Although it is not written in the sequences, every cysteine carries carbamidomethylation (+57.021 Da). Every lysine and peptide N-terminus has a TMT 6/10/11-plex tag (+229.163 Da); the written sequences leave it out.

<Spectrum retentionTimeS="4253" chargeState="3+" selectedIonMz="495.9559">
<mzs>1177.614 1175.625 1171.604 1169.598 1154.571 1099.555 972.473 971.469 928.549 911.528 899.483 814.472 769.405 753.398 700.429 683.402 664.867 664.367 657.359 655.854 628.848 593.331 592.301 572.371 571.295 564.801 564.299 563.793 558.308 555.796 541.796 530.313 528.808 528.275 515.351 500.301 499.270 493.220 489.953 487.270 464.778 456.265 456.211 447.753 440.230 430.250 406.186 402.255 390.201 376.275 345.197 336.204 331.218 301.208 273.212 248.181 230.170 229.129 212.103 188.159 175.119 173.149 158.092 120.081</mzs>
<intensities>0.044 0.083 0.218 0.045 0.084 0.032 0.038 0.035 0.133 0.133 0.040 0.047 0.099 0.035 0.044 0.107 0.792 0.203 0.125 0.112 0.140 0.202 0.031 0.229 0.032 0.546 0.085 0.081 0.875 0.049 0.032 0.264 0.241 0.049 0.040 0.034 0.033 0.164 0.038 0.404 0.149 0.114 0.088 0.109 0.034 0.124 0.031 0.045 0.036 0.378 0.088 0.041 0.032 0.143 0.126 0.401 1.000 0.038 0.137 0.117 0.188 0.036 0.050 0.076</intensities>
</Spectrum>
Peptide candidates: {"AEGAPNQGRK": "99%"}
Modified residues: only the fixed ones
Elemental formula: C57[13C]8H110N18[15N]2O19
Precursor error: -0.4 ppm
Matched intensity: 51%
Backbone bonds with an ion: 6 of 9
Protein match: Ribosome-binding protein 1 (RRBP1, Q9P2E9)
Protein positions: 212-221
Species: Homo sapiens
Measured neutral mass: 1484.846 Da
Residues whose order the peaks leave open: P5-N6, Q7-R9
Assignments:
* 376.275 = y1
* 928.549 = y6
* 464.778 = y6²⁺
* 500.301 = y7²⁺
* 528.808 = y8²⁺
* 593.331 = y9²⁺
* 301.208 = b1
* 430.250 = b2
* 487.270 = b3
* 558.308 = b4
* 769.405 = b6
* 555.796 = b9²⁺
* 515.351 = y2-NH3
* 572.371 = y3-NH3
* 700.429 = y4-NH3
* 814.472 = y5-NH3
* 911.528 = y6-NH3
* 456.265 = y6-NH3²⁺
* 273.212 = a1
* 402.255 = a2
* 530.313 = a4
* 489.953 = precursor-H2O³⁺
* 230.170 = tag ion

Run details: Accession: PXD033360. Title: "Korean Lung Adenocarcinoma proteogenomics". Sampled organism(s): Homo sapiens. The proteins were cleaved with trypsin. Fragment spectra were generated by HCD and measured on Q Exactive.